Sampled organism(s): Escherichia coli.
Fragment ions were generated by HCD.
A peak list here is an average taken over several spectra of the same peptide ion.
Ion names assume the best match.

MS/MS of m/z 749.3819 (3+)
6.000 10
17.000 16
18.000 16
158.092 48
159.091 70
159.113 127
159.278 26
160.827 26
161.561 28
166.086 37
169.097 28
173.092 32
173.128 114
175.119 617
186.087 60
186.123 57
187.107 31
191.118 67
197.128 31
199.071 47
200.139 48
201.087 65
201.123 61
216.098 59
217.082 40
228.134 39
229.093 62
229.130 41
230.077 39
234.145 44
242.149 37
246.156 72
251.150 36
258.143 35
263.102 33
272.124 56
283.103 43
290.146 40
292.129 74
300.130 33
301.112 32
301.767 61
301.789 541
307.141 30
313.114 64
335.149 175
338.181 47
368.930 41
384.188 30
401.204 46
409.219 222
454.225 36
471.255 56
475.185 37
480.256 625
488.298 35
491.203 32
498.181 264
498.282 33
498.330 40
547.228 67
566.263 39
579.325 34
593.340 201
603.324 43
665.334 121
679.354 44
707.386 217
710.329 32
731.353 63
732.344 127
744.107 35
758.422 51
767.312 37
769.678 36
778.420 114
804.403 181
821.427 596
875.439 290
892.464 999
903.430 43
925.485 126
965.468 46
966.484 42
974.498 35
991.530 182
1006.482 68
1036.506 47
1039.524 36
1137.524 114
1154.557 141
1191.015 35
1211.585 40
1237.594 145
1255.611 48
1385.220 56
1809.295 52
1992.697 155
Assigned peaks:
  175.12 y1 +R
  246.16 y2 +A
  409.22 y3 +Y
  480.26 y4 +A
  593.34 y5 +I
  707.39 y6 +N
  821.43 y7 +N
  892.46 y8 +A
  991.53 y9 +V
  966.48 y17++
  187.11 b2 +VS
  665.33 b6
  778.42 b7 +L
  925.49 b8 +F
  1039.52 b9 +N
  1154.56 b10 +D
  1255.61 b11 +T
  1036.51 b19++
  158.09 y1-NH3
  229.13 y2-NH3
  804.40 y7-NH3
  875.44 y8-NH3
  974.50 y9-NH3
  169.10 b2-H2O
  1137.52 b10-NH3
  1237.59 b11-H2O
  159.11 a2
  173.13 internal TV-CO
  186.09 internal AN
  199.07 internal DT-H2O
  200.14 internal NI-CO
  201.12 internal TV
  216.10 internal SQ
  217.08 internal DT
  228.13 internal NI
  229.09 internal NN
  230.08 internal ND
  251.15 internal HL
  300.13 internal ANN
Best match: VSQNVHLFNDTVANNIAYAR - confident, 99%
Theoretical neutral mass: 2245.1240 Da; Matched intensity: 63%; Bonds covered: 16 of 19; From protein: ATP-dependent lipid A-core flippase (msbA, P60752); Stretches of unproven order: V1-S2, N4-H6